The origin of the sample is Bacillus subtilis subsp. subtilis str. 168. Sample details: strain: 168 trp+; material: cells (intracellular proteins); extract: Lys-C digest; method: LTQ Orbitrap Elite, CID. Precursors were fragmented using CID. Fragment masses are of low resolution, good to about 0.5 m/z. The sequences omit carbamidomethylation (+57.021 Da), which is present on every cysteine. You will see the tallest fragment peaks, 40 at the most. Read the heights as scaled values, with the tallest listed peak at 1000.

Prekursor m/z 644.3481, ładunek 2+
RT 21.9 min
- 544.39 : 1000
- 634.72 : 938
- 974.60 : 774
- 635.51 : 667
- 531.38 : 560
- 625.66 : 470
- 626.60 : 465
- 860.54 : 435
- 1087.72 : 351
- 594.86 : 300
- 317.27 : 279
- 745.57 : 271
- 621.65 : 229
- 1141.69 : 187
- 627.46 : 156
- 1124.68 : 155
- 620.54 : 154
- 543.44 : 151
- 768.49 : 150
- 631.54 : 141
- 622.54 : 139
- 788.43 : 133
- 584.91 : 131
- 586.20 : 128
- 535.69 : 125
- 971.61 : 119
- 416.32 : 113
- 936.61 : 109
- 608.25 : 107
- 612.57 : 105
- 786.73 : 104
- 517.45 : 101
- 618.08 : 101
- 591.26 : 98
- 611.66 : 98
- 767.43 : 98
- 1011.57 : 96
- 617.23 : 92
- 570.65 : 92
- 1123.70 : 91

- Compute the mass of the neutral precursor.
  Using (m/z − 1.00728) × 2, the mass is 1286.682 Da.

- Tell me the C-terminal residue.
  Lysine, K.

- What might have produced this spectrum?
  VTLNDNNTVAVK
Reliability: near certain, 99%

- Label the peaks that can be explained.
  y3 at 317.27, y4 at 416.32, y5 at 517.45, b5 at 543.44, y10^2 at 544.39, y11^2 at 594.86, y6 at 631.54, y7 at 745.57, y8 at 860.54, b9 at 971.61, y9 at 974.60, y10 at 1087.72, b11-18 at 1123.70, b11-17 at 1124.68, b11 at 1141.69

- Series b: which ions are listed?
  b5, b9 and b11.